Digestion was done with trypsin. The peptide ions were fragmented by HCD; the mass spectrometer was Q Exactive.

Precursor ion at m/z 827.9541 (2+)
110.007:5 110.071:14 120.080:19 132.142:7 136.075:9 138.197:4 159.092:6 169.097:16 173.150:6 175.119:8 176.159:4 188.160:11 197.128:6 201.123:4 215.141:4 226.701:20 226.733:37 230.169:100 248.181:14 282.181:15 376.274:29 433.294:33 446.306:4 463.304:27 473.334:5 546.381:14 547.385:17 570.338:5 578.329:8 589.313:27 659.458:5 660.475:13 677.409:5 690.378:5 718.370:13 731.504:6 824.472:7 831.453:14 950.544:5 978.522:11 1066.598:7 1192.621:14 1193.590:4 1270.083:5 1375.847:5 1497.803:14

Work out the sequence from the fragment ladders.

Precursor record: m/z 827.9541 | charge 2+ | neutral mass 1653.894 Da.

Beginning at water plus a proton (19.018), read the y ions from the C-terminus:
y1 376.274: +357.256 = K(+229.16)
y2 463.304: +87.030 = S
y3 578.329: +115.025 = D
y4 677.409: +99.080 = V
y5 824.472: +147.063 = F
y7 1066.598: +242.126 = a mass that would fit E + L/I
From the last y ion up to MH+: 588.30 = an unresolved gap

b series (read from the N-terminus; start 1.007, a proton):
b(n) 589.313: +588.306 = an unresolved gap
b(n) 718.370: +129.057 = E
b(n) 831.453: +113.083 = L/I
b(n) 978.522: +147.069 = F
b(n) 1192.621: +214.099 = a mass that would fit D + V
MH+ less water exceeds the last b ion by 444.27, corresponding to an unresolved gap

Partial sequence: {588.306}ELFVDSK(+229.16). I and L are not distinguished.

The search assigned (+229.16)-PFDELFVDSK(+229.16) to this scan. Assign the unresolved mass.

(+229.16)-PFD accounts for the 588.306 gap (calc. 588.311).
Whole peptide: calculated 1653.902 Da, measured 1653.894.

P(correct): 0.99
Assigned peaks:
230.169 tag ion
376.274 y1
589.313 b3
463.304 y2
120.080 immonium F
831.453 b5
1192.621 b8
718.370 b4
978.522 b6
578.329 y3
824.472 y5
1066.598 y7
677.409 y4
446.306 a2